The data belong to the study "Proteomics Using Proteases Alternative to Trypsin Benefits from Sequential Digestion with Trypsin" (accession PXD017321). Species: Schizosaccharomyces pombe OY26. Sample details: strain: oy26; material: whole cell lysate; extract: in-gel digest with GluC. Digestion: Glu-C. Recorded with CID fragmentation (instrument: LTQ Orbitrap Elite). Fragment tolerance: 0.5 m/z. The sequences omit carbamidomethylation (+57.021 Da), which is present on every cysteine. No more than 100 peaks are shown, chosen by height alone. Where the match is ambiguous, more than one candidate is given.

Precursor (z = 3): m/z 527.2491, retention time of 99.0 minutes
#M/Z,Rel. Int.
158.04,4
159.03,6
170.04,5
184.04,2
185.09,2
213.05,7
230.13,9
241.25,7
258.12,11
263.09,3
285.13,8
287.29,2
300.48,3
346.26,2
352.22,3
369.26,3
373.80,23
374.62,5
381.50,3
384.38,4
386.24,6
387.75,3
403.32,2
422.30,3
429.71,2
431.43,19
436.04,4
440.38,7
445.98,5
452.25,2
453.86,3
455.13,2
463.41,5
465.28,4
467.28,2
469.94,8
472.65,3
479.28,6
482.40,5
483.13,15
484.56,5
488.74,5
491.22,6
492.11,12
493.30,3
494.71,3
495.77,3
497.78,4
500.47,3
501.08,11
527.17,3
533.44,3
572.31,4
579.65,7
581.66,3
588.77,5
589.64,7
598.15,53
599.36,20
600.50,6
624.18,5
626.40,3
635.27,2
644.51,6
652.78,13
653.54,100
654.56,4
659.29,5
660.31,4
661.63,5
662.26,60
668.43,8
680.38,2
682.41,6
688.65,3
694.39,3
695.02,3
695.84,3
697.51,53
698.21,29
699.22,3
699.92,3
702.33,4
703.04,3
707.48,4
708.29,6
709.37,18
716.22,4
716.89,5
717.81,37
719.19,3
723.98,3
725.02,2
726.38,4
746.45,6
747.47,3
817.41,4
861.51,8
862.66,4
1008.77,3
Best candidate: WAQWFDFSKVHE
How sure: high, 99%
Share of listed intensity explained: 34% | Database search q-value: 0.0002 | Protein match: SWI/SNF and RSC complexes subunit ssr1 (ssr1, O13788) | Protein's organism: Schizosaccharomyces pombe | Measured neutral mass: 1578.725 Da
Peak identities: a2+ = 230.13, b2+ = 258.12, y2+ = 285.13, y6++ = 373.80, b3+ = 386.24, y7++ = 431.43, b4+ = 572.31, y9++ = 598.15, y10-H2O++ = 652.78, y10++ = 662.26, y11++ = 697.51, y6+ = 746.45, y6+ M+1 = 747.47, y7+ = 861.51, y7+ M+1 = 862.66